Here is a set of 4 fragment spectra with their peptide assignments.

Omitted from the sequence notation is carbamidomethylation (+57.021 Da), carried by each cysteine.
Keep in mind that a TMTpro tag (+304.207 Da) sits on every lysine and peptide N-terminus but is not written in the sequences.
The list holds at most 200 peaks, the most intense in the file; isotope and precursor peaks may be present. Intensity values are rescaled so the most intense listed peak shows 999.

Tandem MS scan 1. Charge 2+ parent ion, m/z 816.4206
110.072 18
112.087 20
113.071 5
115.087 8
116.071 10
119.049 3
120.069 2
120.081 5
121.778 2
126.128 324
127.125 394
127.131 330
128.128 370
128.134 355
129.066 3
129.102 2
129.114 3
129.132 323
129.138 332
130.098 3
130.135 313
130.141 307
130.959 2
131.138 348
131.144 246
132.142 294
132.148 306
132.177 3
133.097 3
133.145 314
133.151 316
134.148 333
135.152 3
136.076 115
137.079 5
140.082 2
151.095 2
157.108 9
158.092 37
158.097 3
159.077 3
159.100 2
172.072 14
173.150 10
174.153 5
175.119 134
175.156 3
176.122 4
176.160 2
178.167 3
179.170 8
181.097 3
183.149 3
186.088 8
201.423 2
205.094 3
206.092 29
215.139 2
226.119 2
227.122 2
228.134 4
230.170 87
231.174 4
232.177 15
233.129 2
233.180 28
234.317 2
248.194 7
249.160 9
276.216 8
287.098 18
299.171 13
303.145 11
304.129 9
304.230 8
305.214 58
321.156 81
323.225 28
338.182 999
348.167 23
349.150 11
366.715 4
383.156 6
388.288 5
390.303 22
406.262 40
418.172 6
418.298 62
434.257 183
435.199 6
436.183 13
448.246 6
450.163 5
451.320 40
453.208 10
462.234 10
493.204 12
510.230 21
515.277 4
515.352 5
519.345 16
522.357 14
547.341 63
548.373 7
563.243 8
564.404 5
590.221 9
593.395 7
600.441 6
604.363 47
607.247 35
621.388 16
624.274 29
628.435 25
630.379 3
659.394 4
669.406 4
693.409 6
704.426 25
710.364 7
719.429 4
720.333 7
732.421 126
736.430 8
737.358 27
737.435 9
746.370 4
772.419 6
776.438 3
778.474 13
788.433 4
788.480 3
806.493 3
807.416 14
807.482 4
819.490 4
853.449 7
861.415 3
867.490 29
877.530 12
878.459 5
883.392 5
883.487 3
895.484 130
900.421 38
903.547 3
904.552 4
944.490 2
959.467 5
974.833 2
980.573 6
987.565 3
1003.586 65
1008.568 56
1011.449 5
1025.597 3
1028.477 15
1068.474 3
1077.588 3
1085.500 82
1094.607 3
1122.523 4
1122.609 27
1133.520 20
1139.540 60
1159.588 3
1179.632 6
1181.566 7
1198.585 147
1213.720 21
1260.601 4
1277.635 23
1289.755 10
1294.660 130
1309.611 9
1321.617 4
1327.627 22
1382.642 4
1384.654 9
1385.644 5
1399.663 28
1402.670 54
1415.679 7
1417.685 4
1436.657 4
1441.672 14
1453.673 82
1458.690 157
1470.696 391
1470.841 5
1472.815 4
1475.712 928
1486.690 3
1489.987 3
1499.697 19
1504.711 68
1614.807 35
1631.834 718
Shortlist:
1. ELGQYINGDYR (confidence 99%)
Modifications: only the fixed ones; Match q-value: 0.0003; Protein match: Pleckstrin homology domain-containing family A member 7 isoform X1 (PLEKHA7, A0A9F5N3U3)
Fragment matches:
175.119  y1
338.182  y2
453.208  y3
510.230  y4
624.274  y5
737.358  y6
900.421  y7
1028.477  y8
1085.500  y9
1198.585  y10
434.257  b1
547.341  b2
604.363  b3
732.421  b4
895.484  b5
1008.568  b6
1122.609  b7
1179.632  b8
1294.660  b9
157.108  y1-H2O
158.092  y1-NH3
321.156  y2-NH3
435.199  y3-H2O
436.183  y3-NH3
493.204  y4-NH3
607.247  y5-NH3
304.129  y5-NH3²⁺
720.333  y6-NH3
883.392  y7-NH3
1011.449  y8-NH3
1068.474  y9-NH3
1181.566  y10-NH3
878.459  b5-NH3
1277.635  b9-NH3
406.262  a1
519.345  a2
704.426  a4
867.490  a5
980.573  a6
807.416  parent-H2O²⁺
1631.834  parent
172.072  int. NG
186.088  int. GQ
228.134  int. IN
287.098  int. NGD
299.171  int. LGQ
349.150  int. GQY
450.163  int. NGDY
462.234  int. LGQY
112.087  R-NH3 immonium
129.114  R immonium
136.076  Y immonium
305.214  intact tag
126.128  reporter ion
127.125  reporter ion
127.131  reporter ion
128.128  reporter ion
128.134  reporter ion
129.132  reporter ion
129.138  reporter ion
130.135  reporter ion
130.141  reporter ion
131.138  reporter ion
131.144  reporter ion
132.142  reporter ion
132.148  reporter ion
133.145  reporter ion
133.151  reporter ion
134.148  reporter ion
135.152  reporter ion
137.079  Y immonium+i
176.122  y1+i

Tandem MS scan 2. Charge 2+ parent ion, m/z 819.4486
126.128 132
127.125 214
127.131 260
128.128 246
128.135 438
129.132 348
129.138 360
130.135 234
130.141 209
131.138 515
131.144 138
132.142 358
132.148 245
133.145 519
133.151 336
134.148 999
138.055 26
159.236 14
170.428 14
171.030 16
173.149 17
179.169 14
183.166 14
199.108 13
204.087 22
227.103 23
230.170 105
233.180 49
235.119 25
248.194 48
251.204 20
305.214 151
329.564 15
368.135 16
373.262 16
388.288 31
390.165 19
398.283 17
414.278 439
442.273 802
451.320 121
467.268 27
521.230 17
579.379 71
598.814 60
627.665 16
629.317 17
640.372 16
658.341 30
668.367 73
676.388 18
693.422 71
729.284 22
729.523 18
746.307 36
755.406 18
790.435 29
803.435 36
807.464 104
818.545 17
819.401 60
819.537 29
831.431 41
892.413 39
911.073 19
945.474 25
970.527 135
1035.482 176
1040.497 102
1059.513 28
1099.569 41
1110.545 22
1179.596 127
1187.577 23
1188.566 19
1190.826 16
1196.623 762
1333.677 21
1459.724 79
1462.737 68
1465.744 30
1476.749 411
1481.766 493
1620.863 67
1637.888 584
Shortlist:
1. HPEYNNQK (confidence 99%)
Modifications: only the fixed ones; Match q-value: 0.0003; Protein match: Complement factor B-like (LOC103064663, A0A9F2WJ19)
Fragment matches:
451.320  y1
579.379  y2
693.422  y3
807.464  y4
970.527  y5
1099.569  y6
1196.623  y7
598.814  y7²⁺
442.273  b1
668.367  b3
831.431  b4
945.474  b5
1059.513  b6
1187.577  b7
676.388  y3-NH3
790.435  y4-NH3
1179.596  y7-NH3
414.278  a1
640.372  a3
803.435  a4
1637.888  parent
199.108  int. PE-CO
227.103  int. PE
390.165  int. PEY
746.307  int. PEYNNQ
305.214  intact tag
126.128  reporter ion
127.125  reporter ion
127.131  reporter ion
128.128  reporter ion
128.135  reporter ion
129.132  reporter ion
129.138  reporter ion
130.135  reporter ion
130.141  reporter ion
131.138  reporter ion
131.144  reporter ion
132.142  reporter ion
132.148  reporter ion
133.145  reporter ion
133.151  reporter ion
134.148  reporter ion

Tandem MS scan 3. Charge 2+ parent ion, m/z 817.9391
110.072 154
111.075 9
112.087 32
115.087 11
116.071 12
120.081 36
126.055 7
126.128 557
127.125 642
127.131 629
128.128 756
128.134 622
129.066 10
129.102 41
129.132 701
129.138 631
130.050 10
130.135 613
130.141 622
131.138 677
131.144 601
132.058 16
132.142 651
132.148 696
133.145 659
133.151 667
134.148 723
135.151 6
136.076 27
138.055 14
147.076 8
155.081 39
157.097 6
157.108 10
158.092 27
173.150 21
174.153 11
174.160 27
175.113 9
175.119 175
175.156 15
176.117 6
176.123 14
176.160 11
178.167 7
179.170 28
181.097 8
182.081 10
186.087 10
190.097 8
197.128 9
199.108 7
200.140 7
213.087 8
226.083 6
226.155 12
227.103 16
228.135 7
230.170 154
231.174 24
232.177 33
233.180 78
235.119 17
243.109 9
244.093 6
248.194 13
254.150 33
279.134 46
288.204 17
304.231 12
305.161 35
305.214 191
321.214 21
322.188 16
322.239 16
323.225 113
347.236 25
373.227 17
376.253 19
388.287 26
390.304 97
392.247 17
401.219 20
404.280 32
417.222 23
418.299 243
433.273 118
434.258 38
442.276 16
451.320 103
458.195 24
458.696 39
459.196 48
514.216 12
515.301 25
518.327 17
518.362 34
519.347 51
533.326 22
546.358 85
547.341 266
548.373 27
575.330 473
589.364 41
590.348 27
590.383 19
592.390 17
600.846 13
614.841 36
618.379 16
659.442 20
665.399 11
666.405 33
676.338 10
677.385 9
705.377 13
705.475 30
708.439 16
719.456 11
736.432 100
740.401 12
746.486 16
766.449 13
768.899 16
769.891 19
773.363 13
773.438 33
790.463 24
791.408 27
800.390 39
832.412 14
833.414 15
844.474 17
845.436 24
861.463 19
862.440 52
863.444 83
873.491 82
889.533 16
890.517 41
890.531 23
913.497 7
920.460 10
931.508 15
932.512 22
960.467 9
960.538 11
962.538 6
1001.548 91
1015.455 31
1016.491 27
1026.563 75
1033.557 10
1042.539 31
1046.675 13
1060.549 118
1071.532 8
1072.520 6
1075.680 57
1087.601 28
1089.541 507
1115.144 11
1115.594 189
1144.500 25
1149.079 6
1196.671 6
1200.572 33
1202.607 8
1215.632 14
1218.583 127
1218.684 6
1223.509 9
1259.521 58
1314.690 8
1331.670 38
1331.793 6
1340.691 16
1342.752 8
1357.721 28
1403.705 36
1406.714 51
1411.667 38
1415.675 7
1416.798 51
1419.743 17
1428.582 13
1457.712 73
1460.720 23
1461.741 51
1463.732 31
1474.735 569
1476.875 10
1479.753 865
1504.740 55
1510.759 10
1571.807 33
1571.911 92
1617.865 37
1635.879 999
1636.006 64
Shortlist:
1. LEPEASEPGVFR (confidence 99%)
Modifications: only the fixed ones; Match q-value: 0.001; Protein match: KN motif and ankyrin repeat domain-containing protein 3-like (LOC103063685, A0A9F5J136)
Fragment matches:
175.119  y1
322.188  y2
575.330  y5
791.408  y7
862.440  y8
418.299  b1
547.341  b2
773.438  b4
844.474  b5
931.508  b6
1060.549  b7
157.108  y1-H2O
158.092  y1-NH3
305.161  y2-NH3
913.497  b6-H2O
1042.539  b7-H2O
390.304  a1
519.347  a2
254.150  int. PGV
401.219  int. PGVF
514.216  int. PEASE
112.087  R-NH3 immonium
120.081  F immonium
305.214  intact tag
126.128  reporter ion
127.125  reporter ion
127.131  reporter ion
128.128  reporter ion
128.134  reporter ion
129.132  reporter ion
129.138  reporter ion
130.135  reporter ion
130.141  reporter ion
131.138  reporter ion
131.144  reporter ion
132.142  reporter ion
132.148  reporter ion
133.145  reporter ion
133.151  reporter ion
134.148  reporter ion
135.151  reporter ion
176.123  y1+i

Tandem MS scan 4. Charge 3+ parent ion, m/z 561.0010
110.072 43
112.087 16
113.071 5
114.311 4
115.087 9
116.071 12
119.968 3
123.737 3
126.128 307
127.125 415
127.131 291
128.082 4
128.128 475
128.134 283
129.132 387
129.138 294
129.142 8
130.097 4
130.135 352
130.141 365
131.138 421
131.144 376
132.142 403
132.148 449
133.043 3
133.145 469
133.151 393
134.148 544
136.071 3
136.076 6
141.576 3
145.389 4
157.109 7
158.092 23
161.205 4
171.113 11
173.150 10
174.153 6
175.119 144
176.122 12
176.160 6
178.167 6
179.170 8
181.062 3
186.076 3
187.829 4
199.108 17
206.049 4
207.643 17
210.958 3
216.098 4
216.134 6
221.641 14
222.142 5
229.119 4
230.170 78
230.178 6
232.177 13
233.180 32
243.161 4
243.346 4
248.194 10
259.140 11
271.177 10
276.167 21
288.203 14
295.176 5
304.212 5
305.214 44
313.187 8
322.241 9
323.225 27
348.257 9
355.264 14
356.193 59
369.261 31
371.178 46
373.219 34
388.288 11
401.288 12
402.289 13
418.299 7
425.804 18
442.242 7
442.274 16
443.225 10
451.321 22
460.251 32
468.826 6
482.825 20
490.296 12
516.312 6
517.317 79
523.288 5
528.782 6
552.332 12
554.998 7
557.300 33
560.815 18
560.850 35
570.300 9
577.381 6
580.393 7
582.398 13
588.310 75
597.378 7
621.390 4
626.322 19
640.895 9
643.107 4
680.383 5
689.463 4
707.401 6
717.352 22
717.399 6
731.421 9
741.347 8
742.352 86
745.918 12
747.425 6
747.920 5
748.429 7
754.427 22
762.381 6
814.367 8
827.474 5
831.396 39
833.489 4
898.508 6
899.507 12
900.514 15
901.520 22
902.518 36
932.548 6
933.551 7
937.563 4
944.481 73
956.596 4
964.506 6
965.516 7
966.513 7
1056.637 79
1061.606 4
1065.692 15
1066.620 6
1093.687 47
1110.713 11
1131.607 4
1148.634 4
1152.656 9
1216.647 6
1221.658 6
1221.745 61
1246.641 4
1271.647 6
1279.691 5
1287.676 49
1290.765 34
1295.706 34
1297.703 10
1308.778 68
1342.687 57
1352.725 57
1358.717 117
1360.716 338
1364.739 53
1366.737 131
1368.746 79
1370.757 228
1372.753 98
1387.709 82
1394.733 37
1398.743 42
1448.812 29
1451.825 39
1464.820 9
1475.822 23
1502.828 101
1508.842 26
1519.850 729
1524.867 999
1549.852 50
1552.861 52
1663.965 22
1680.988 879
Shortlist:
1. KLNEQSPTR (confidence 90%)
Modifications: only the fixed ones; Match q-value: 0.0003; Protein match: Vesicle-trafficking protein SEC22b (SEC22B, A0A9F2RAM0)
Fragment matches:
175.119  y1
276.167  y2
373.219  y3
460.251  y4
588.310  y5
717.352  y6
831.396  y7
944.481  y8
369.261  b1²⁺
425.804  b2²⁺
482.825  b3²⁺
1093.687  b4
1221.745  b5
1308.778  b6
157.109  y1-H2O
158.092  y1-NH3
259.140  y2-NH3
356.193  y3-NH3
442.242  y4-H2O
443.225  y4-NH3
570.300  y5-H2O
814.367  y7-NH3
1290.765  b6-H2O
1065.692  a4
554.998  parent-H2O³⁺
1680.988  parent
112.087  R-NH3 immonium
305.214  intact tag
126.128  reporter ion
127.125  reporter ion
127.131  reporter ion
128.128  reporter ion
128.134  reporter ion
129.132  reporter ion
129.138  reporter ion
129.142  reporter ion
130.135  reporter ion
130.141  reporter ion
131.138  reporter ion
131.144  reporter ion
132.142  reporter ion
132.148  reporter ion
133.145  reporter ion
133.151  reporter ion
134.148  reporter ion
176.122  y1+i

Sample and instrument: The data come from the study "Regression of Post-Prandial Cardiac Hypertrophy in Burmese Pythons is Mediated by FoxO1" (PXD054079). Species: Python bivittatus. The study asks how post-prandial cardiac hypertrophy in Burmese pythons regresses during fasting after a meal. Python ventricular tissue from several feeding timepoints (2 pythons per timepoint, 2 preparations per ventricle) was profiled by TMT-based proteomics alongside transcriptomics, and FoxO1 function was tested in cultured cardiomyocytes treated with post-fed python plasma. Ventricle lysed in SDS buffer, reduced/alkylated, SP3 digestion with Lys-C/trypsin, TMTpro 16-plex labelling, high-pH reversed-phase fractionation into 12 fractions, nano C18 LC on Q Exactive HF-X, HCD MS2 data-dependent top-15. The proteins had been digested by trypsin. These spectra were measured on Q Exactive HF-X. Note that fragments of known charge are reported as if singly charged.